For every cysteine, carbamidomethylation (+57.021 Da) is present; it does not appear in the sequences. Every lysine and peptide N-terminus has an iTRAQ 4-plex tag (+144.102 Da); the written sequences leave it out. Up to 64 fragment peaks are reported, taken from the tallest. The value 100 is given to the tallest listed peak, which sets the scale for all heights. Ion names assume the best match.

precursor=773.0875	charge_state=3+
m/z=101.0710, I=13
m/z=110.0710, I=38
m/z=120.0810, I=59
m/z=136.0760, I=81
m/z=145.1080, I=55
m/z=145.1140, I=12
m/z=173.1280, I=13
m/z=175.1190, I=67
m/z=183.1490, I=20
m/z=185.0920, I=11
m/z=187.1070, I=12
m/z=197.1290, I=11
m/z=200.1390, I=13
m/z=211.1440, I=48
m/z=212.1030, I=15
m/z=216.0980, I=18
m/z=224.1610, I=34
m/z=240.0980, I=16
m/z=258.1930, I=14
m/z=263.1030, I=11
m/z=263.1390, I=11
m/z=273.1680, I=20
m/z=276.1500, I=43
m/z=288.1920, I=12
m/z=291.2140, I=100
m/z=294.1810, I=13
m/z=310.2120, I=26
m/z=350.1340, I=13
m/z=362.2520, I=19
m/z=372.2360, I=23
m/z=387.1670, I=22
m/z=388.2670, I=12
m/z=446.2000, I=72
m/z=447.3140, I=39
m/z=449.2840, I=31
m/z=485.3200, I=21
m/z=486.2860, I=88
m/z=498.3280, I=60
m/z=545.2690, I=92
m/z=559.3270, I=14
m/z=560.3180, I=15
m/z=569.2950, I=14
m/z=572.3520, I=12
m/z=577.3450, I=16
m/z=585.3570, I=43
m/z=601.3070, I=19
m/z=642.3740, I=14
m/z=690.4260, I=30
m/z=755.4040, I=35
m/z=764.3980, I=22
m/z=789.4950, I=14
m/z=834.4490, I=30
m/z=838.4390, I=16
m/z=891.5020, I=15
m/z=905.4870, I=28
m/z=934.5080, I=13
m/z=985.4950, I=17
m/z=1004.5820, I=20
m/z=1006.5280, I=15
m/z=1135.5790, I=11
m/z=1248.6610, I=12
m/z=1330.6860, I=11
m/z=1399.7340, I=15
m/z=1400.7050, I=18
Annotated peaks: y1 +K = 291.2140, y2 +A = 362.2520, y3 +S = 449.2840, y4 +Q = 577.3450, y5 +L = 690.4260, y6 +V = 789.4950, y8 +SQ = 1004.5820, b3 +GED = 446.2000, b4 +V = 545.2690, b6 +PL = 755.4040, b8 +TE = 985.4950, b12 = 1400.7050, y4-H2O = 559.3270, y4-NH3 = 560.3180, b7-H2O = 838.4390, internal VPL = 310.2120, internal PLTEQ = 569.2950, imm. Q = 101.0710, intact tag = 145.1080
Leading candidate: GEDVPLTEQTVSQVLQSAK
Match confidence: high
Modified residues: only the fixed ones; Chemical formula: C94[13C]6H169N25[15N]2O35; Calculated mass: 2316.2416 Da; Error: -0.4 ppm; Explained intensity: 35%; Bonds covered: 12 of 18; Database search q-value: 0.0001

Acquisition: The specimen is from Mus musculus. The sample: material: sperm; itraq mix: Cmtm4 knockout and wild type. The peptides result from digestion with trypsin. The mass spectrometer used for acquisition was Q Exactive.